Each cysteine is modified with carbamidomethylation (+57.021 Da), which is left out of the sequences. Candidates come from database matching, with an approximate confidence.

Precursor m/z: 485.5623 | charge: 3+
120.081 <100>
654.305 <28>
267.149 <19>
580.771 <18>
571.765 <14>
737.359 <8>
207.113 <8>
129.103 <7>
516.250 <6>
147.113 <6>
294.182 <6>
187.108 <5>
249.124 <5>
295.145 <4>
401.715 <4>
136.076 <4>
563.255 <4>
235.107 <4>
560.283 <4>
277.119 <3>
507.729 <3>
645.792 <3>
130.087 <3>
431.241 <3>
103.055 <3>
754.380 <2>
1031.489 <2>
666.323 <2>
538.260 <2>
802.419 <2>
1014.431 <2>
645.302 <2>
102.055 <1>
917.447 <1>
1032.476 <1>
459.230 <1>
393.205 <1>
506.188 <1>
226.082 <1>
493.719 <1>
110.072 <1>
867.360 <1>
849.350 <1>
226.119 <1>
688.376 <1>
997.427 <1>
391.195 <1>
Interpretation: FFENDNKEHFK (prob. 99%)
Modifications: none | Theoretical neutral mass: 1453.6626 Da | Intensity explained: 81% | Backbone bonds with an ion: 10 of 10 | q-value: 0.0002 | Protein match: Uncharacterized protein (WBGene00111438, A0A454XUG5) | Taxon: Pristionchus pacificus
Peak labels:
imm E	102.06
imm H	110.07
imm F	120.08
y1-18	129.10
y1-17	130.09
y1	147.11
internal FE-28	249.12
a2	267.15
internal FE	277.12
y2	294.18
b2	295.15
y6-17^2	393.21
y6^2	401.72
y3	431.24
y7^2	459.23
internal FEND	506.19
y8^2	516.25
y4	560.28
y9-18^2	571.77
y9^2	580.77
y10-18^2	645.30
y10^2	654.31
y5	688.38
y6	802.42
y7	917.45
y8	1031.49

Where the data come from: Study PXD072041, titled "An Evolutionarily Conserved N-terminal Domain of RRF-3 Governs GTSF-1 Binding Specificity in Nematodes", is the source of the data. The study covers Caenorhabditis briggsae and Pristionchus pacificus. Sample details: material: whole animals (gravid adults); genotype: wild type; treatment: IgG control (rabbit IgG); time: adult; extract: immunoprecipitation. Digestion of the proteins employed trypsin. These are HCD spectra acquired on Q Exactive Plus.